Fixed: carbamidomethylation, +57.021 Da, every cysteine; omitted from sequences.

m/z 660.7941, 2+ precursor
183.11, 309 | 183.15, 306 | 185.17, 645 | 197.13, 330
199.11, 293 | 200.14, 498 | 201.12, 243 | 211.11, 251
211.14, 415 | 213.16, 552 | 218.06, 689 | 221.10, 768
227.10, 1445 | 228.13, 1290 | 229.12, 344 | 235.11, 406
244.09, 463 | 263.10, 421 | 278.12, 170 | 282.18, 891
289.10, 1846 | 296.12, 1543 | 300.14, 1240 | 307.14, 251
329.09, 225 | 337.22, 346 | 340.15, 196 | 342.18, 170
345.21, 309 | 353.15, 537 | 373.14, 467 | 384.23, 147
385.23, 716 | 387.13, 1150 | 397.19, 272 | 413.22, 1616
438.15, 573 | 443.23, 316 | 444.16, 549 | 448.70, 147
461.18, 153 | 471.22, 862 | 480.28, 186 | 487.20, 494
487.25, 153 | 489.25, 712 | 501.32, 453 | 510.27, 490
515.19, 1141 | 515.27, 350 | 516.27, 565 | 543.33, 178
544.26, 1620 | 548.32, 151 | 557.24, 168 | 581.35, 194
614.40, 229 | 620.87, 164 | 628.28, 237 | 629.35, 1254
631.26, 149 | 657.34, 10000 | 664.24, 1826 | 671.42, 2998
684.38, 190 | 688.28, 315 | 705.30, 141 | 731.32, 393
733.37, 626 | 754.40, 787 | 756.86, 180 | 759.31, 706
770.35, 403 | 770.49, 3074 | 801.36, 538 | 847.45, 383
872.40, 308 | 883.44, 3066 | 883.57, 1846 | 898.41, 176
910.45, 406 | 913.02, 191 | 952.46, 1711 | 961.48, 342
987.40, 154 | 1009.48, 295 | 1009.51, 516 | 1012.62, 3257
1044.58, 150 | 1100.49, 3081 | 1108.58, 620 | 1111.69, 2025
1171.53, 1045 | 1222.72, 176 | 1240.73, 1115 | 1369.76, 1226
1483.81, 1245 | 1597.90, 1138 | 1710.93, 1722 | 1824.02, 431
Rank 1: IPAMPFPECGAM
How sure: 98%
Molecular formula: C58H89N13O16S3
Error: +1.8 ppm
Cleavages seen: 10 of 11
Peptide ends: one end was not made by the enzyme
Residues the ladder does not order: I1-P2
Assigned peaks:
a2	183.15
b2	211.14
y2	221.10
y3	278.12
b3	282.18
internal CGA	289.10
internal PAM	300.14
internal PFP	342.18
a4	385.23
internal PEC	387.13
internal PAMP	397.19
b4	413.22
y4	438.15
internal PECG	444.16
internal PFPE	471.22
b5	510.27
internal PECGA	515.19
internal PAMPF	544.26
a6	629.35
internal PFPEC	631.26
b6	657.34
y6	664.24
internal PFPECG	688.28
b7	754.40
b8	883.44
b10	1100.49
b11	1171.53

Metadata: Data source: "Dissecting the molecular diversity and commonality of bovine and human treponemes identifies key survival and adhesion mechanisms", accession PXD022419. Conditions of this sample: organism: Treponema phagedenis; material: cell pellet. Proteolysis was carried out with trypsin. Instrument used: Q Exactive.